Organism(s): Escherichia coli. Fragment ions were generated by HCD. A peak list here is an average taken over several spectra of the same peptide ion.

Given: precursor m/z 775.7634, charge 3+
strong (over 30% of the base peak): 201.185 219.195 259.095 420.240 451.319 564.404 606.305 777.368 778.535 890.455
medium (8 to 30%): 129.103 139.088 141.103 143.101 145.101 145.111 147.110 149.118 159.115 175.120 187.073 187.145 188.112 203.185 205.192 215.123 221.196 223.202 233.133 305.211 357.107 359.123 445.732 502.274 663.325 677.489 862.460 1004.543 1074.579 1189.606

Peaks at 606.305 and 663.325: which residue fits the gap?
The spacing of 57.020 matches glycine (G), whose residue mass is 57.021.

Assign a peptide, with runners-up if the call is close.
[iTRAQ8plex]-DAN[Deamidated]GNLLADGDSVTIIK[iTRAQ8plex] (99%)

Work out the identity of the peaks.
451.32 = y1, 564.40 = y2, 677.49 = y3, 778.54 = y4, 420.24 = b1, 606.31 = b3, 663.33 = b4, 777.37 = b5, 890.46 = b6, 1074.58 = b8, 1189.61 = b9, 862.46 = a6, 187.07 = int(AN[Deamidated]), 359.12 = int(ADGD), 305.21 = whole tag

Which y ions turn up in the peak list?
y1, y2, y3 and y4.

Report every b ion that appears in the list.
b1, b3, b4, b5, b6, b8 and b9.

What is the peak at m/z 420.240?
The peak at m/z 420.240 comes from b1, that is, the first residue (D), charge 1+.

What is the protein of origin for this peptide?
Protein YjdM (yjdM, P0AFJ1), residues 46 to 62.